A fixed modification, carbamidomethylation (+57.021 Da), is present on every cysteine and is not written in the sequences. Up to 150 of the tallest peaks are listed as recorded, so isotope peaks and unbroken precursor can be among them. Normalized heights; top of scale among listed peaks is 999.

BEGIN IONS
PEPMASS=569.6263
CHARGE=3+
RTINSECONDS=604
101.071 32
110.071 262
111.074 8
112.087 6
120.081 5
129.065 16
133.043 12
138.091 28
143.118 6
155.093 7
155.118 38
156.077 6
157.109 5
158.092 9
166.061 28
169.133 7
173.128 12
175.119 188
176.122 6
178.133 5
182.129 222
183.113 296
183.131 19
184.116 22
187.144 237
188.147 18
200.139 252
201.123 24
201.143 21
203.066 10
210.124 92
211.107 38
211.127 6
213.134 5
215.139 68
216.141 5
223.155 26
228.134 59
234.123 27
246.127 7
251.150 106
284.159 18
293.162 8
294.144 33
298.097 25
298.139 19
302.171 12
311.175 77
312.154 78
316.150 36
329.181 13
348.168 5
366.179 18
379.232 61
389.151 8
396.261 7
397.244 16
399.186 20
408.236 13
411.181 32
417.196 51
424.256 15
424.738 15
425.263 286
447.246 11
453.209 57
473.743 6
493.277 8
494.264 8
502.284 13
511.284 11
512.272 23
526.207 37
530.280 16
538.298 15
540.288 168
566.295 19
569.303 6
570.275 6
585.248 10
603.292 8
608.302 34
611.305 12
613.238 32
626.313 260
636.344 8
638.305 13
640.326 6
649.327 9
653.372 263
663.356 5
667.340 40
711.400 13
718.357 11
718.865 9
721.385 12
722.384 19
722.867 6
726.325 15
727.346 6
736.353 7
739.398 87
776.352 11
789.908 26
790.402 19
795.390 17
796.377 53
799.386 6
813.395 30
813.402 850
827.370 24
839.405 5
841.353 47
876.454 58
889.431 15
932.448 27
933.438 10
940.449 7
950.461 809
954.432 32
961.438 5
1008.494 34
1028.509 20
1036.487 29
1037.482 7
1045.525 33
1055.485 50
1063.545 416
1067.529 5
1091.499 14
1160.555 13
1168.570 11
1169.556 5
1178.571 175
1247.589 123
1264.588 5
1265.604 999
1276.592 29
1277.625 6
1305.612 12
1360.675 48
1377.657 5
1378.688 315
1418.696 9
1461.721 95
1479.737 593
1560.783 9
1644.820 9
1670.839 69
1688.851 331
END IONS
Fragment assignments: y1 (175.119) | y3 (425.263) | y3^2 (213.134) | y4 (540.288) | y5 (653.372) | y6 (813.402) | y7 (950.461) | y8 (1063.545) | y9 (1178.571) | y10 (1265.604) | y11 (1378.688) | y12 (1479.737) | y13^2 (789.908) | b2 (228.134) | b3 (329.181) | y1-18 (157.109) | y1-17 (158.092) | y3-17 (408.236) | y5-17 (636.344) | y6-18 (795.390) | y6-17 (796.377) | y7-18 (932.448) | y7-17 (933.438) | y8-18 (1045.525) | y9-18 (1160.555) | y10-18 (1247.589) | y11-18 (1360.675) | y12-18 (1461.721) | y13-18 (1560.783) | b2-18 (210.124) | b2-17 (211.107) | b3-18 (311.175) | b3-17 (312.154) | b4-18 (424.256) | b5-18 (511.284) | b5-17 (512.272) | b6-18 (626.313) | b7-18 (739.398) | b8-18 (876.454) | b9-18 (1036.487) | b11-18 (1264.588) | a1 (101.071) | a2 (200.139) | internal VT-28 (173.128) | internal VT-18 (183.113) | internal TL-28 (187.144) | internal VT (201.123) | internal SD (203.066) | internal TL (215.139) | internal LH-28 (223.155) | internal LH (251.150) | internal TLS-18 (284.159) | internal HC (298.097) | internal LSD-18 (298.139) | internal TLS (302.171) | internal LSD (316.150) | internal DLH (366.179) | internal CLD (389.151) | internal LHC (411.181) | internal TLSD (417.196) | internal SDLH (453.209) | internal DLHC (526.207) | immonium H (110.071) | immonium R-17 (112.087) | immonium C(cam) (133.043) | immonium H isotope (111.074) | y1 isotope (176.122) | internal VT-18 isotope (184.116) | internal TL-28 isotope (188.147) | a2 isotope (201.143) | b2-18 isotope (211.127) | internal TL isotope (216.141) | y13^2 isotope (790.402) | b9-18 isotope (1037.482)
Sequence: QVTLSDLHCLDLHR (prob. 99%)
Share of listed intensity explained: 82%
Cleavages seen: 12 of 13
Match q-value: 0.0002
Precursor neutral mass: 1705.857 Da

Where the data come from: Digest: trypsin. Spectra from Orbitrap Fusion Lumos.